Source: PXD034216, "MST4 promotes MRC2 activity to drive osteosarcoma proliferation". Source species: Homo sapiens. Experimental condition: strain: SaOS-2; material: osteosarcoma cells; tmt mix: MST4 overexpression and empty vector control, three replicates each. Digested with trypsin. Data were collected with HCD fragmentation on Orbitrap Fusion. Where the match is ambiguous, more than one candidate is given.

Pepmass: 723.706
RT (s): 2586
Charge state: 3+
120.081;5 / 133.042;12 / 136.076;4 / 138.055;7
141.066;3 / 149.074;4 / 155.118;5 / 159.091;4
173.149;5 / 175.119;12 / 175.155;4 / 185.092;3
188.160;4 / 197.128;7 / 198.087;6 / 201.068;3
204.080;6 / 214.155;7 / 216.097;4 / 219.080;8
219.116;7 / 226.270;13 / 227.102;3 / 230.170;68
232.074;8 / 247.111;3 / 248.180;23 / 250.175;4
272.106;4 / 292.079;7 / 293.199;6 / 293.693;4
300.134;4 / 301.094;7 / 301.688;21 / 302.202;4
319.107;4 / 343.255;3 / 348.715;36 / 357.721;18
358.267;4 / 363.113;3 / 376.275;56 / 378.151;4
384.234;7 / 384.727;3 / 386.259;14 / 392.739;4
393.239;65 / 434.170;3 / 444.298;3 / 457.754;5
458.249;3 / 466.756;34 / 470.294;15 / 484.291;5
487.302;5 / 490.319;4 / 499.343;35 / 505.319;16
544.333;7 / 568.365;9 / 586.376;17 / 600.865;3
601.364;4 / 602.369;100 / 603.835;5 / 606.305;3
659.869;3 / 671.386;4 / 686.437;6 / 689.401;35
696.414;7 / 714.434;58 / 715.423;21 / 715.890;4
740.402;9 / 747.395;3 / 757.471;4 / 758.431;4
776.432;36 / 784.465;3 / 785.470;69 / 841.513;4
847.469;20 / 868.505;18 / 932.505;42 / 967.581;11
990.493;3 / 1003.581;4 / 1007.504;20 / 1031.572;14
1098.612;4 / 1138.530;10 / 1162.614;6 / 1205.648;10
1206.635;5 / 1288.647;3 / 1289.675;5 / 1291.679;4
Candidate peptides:
- [TMT6plex]-GVLSQAM[Oxidation]VMC[Carbamidomethyl]ASSPEK[TMT6plex] (confidence 99%)
Formula: C85[13C]8H159N21[15N]2O29S3 | Cleavages seen: 14 of 15 | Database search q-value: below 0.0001 | Protein: Aminoacyl tRNA synthase complex-interacting multifunctional protein 1 (AIMP1, Q12904) | Taxon: Homo sapiens | Neutral mass: 2168.096 Da
Ions assigned: 133.042 imm(C(cam)) | 185.092 SP internal | 198.087 SQ-H2O internal | 204.080 C[Carbamidomethyl]A-CO internal | 216.097 SQ internal | 219.080 AM[Oxidation] internal | 219.116 M[Oxidation]V-CO internal | 227.102 PE internal | 230.170 cleaved tag | 232.074 C[Carbamidomethyl]A internal | 247.111 M[Oxidation]V internal | 292.079 MC[Carbamidomethyl] internal | 301.094 C[Carbamidomethyl]AS-H2O internal | 301.688 y3^2 | 319.107 C[Carbamidomethyl]AS internal | 358.267 a2 | 363.113 MC[Carbamidomethyl]A internal | 376.275 y1 | 378.151 M[Oxidation]VM internal | 386.259 b2 | 434.170 SQAM[Oxidation] internal | 487.302 y2-H2O | 499.343 b3 | 505.319 y2 | 568.365 b4-H2O | 586.376 b4 | 602.369 y3 | 671.386 y4-H2O | 686.437 a5 | 689.401 y4 | 714.434 b5 | 757.471 a6 | 776.432 y5 | 785.470 b6 | 847.469 y6 | 868.505 b7-CH4SO | 932.505 b7 | 967.581 b8-CH4SO | 1003.581 a8 | 1007.504 y7 | 1031.572 b8 | 1098.612 b9-CH4SO | 1138.530 y8 | 1162.614 b9